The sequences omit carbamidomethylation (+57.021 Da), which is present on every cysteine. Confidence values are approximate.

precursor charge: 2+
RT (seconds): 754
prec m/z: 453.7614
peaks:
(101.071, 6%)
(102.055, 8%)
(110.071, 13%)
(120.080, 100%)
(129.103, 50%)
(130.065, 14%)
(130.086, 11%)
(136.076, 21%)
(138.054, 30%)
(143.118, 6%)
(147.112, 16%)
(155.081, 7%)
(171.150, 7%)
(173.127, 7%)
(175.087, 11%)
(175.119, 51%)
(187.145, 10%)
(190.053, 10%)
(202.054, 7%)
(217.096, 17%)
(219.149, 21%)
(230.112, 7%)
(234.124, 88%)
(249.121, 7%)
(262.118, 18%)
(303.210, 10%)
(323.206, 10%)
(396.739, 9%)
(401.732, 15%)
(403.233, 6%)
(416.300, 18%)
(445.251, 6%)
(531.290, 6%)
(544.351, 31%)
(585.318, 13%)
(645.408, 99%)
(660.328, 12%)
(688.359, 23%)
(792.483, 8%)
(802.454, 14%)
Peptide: NFTQIKR (confidence 99%)
Mods: none; Cleavages seen: 6 of 6; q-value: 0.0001; Observed mass: 905.508 Da; Residues the ladder does not order: none
Peak identities:
101.071,Q immonium
120.080,F immonium
175.119,y1+
230.112,internal-TQ
234.124,a2+
262.118,b2+
303.210,y2+
323.206,y5++
396.739,y6++
416.300,y3+
445.251,parent-NH3++
544.351,y4+
645.408,y5+
792.483,y6+

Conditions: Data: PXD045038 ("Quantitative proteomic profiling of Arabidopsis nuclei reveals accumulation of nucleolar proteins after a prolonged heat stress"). Sample from Arabidopsis thaliana. Enzymatic digestion was performed using trypsin. Note that the instrument was Q Exactive Plus.